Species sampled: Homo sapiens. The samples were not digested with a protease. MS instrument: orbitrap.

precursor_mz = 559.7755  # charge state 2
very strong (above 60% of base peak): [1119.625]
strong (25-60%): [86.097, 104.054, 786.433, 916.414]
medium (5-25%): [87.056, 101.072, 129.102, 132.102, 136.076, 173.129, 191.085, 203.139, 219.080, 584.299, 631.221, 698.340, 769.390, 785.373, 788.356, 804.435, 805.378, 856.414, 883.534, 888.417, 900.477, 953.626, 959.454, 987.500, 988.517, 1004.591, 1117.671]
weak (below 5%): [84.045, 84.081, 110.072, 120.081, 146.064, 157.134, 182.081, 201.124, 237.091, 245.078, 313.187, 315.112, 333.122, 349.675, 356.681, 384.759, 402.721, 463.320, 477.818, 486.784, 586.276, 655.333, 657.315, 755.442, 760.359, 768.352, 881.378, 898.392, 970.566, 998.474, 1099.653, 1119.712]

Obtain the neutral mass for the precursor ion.
Subtract 1.00728 from the m/z and multiply the result by 2: 1117.536 Da.

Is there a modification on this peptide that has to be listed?
None.

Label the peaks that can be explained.
84.045 is imm. Q-NH3 | 86.097 is imm. L/I | 87.056 is imm. N | 101.072 is imm. Q | 104.054 is imm. M | 132.102 is y1 | 191.085 is a2 | 203.139 is y2 | 219.080 is b2 | 313.187 is y3-H2O | 315.112 is b3-H2O | 333.122 is b3 | 584.299 is int. PRAMQ | 586.276 is b5 | 655.333 is int. PRAMQA | 657.315 is b6 | 760.359 is a7 | 786.433 is y7 | 788.356 is b7 | 888.417 is a8 | 900.477 is y8 | 916.414 is b8 | 987.500 is y9

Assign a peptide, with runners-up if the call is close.
MSNPRAMQAL
Confidence: 99%

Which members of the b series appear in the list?
b2, b3, b5, b6, b7 and b8.

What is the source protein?
Ubiquilin-1 (UBQLN1, Q9UMX0), residues 454 to 463; it is shared, with other genes numbering 1.

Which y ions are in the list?
y1, y2, y7, y8 and y9.